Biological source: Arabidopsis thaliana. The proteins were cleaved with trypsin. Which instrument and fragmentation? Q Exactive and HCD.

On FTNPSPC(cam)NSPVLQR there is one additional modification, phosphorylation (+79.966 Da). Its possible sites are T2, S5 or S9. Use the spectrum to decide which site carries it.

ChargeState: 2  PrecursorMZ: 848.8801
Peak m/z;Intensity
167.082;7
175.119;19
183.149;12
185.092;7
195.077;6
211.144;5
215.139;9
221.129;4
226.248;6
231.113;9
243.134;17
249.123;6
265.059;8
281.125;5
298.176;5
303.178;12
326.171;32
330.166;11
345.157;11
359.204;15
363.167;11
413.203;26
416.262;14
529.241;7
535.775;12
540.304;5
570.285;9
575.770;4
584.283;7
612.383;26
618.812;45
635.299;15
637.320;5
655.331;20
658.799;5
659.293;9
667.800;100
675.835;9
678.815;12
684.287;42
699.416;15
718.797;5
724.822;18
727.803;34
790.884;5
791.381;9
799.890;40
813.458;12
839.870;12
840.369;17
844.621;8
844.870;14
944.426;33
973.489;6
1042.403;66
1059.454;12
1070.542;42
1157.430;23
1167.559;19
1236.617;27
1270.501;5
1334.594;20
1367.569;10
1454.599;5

S5 fits y11++ at 667.800, y12++ at 724.822 and y11+ at 1334.594; the alternative, T2, fails to. The ion evidence from y6+ at 699.416, y7+ at 813.458 and y9+ at 1070.542 matches a modified S5 and not a modification on S9. The modified site is S5, giving FTNPS(ph)PC(cam)NSPVLQR.

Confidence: secure
Peak annotations: 667.80 is y11++; 618.81 is y11-H3PO4++; 1070.54 is y9+; 799.89 is p-H3PO4++; 1236.62 is y11-H3PO4+; 612.38 is y5+; 1334.59 is y11+; 175.12 is y1+; 724.82 is y12++; 840.37 is p-NH3++; 699.42 is y6+; 416.26 is y3+; 813.46 is y7+; 303.18 is y2+; 839.87 is p-H2O++; 535.78 is y9++; 345.16 is b3-H2O+; 363.17 is b3+; 675.84 is y12-H3PO4++; 659.29 is y11-NH3++; 231.11 is b2-H2O+; 570.29 is y10-H3PO4++; 265.06 is int PS(ph); 529.24 is b5-H3PO4+; 167.08 is int SP-H2O; 185.09 is int SP; 973.49 is y8+; 249.12 is b2+; 658.80 is y11-H2O++; 221.13 is a2+